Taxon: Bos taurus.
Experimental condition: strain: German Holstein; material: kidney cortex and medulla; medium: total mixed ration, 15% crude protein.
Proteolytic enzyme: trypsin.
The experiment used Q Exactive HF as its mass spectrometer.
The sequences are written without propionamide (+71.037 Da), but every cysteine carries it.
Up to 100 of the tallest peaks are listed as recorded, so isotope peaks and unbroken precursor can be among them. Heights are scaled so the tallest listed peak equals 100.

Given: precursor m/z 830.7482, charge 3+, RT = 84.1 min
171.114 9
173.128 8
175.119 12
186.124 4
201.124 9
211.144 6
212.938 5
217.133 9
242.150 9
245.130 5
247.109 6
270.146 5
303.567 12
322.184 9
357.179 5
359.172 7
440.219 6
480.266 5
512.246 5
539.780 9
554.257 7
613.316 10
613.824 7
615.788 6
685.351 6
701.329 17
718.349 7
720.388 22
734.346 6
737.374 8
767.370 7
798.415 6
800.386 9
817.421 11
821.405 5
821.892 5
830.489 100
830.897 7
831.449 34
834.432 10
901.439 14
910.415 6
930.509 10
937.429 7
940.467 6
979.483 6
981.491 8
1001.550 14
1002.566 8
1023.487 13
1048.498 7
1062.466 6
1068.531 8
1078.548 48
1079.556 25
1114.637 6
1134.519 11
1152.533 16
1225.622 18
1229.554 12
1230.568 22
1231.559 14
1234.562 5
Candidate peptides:
- IQVM[+15.9949]TFSEAEIFPFNPFDLTK (confidence 90%)
PTMs: oxidation on M4; Molecular formula: C117H172N24O34S; Species: Bos taurus; Precursor neutral mass: 2489.223 Da; Order not fixed by the main ion series: I1-Q2, V3-A9, P16-K21
Fragment annotation: y6 at 720.388 | y7 at 834.432 | y8 at 981.491 | y9 at 1078.548 | y9++ at 539.780 | y10 at 1225.622 | y10++ at 613.316 | b2 at 242.150 | b9 at 1023.487 | b10 at 1152.533 | y7-NH3 at 817.421 | b6-H2O at 718.349 | b10-H2O at 1134.519 | int. PFN at 359.172 | y10++ isotope at 613.824 | y9 isotope at 1079.556